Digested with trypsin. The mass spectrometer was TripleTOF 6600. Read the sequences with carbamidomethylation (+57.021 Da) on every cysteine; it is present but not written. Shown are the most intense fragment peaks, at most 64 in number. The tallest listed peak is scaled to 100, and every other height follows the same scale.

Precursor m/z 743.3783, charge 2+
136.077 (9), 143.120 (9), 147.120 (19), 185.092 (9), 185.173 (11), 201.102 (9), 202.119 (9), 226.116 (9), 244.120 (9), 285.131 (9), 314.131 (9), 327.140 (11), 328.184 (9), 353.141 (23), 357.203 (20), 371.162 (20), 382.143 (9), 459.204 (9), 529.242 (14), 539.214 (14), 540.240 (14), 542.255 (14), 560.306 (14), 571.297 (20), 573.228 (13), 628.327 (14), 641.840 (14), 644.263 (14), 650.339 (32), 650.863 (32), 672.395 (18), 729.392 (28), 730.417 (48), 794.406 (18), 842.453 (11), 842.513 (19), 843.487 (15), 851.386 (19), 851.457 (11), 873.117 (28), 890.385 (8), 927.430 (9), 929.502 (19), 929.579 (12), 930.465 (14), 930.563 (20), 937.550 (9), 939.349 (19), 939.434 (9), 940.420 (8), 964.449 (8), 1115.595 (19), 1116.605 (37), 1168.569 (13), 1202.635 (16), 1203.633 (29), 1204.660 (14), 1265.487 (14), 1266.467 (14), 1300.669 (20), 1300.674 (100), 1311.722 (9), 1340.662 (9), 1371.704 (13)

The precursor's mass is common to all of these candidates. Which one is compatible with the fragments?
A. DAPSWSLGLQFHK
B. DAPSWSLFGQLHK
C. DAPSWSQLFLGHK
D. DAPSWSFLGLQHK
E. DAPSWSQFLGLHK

Best fit: A
Compare the matched b and y ions: 10 for A, 8 for B, 7 for C, 7 for D and 7 for E.

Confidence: 99%
Fragment assignments: 353.141 -> b4-H2O | 371.162 -> b4 | 539.214 -> b5-H2O | 542.255 -> y4-NH3 | 641.840 -> y11-NH3^2+ | 644.263 -> b6 | 650.339 -> y11^2+ | 672.395 -> y5 | 729.392 -> y6 | 842.513 -> y7 | 927.430 -> b9 | 929.502 -> y8 | 1115.595 -> y9 | 1202.635 -> y10